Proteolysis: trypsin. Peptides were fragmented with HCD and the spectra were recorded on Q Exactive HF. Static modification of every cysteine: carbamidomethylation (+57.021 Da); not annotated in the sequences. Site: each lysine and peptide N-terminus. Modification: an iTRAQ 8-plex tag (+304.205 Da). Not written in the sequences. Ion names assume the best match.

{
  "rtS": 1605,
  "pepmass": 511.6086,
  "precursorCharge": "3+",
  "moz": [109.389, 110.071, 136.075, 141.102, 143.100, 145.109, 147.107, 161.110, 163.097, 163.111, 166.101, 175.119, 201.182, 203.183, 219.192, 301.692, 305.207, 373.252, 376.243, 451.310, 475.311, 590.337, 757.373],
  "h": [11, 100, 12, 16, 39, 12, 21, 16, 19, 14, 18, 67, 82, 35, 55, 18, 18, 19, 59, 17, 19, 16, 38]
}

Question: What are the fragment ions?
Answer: {"y1": 175.119, "y3": 373.252, "y6": 757.373, "b1": 376.243, "b2": 475.311, "b3": 590.337, "imm H": 110.071, "whole tag": 305.207}

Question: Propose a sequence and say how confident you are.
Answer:
- AVDSVSCHVVR | 0.99

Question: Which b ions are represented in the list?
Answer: b1, b2 and b3.

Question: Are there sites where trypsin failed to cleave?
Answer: No.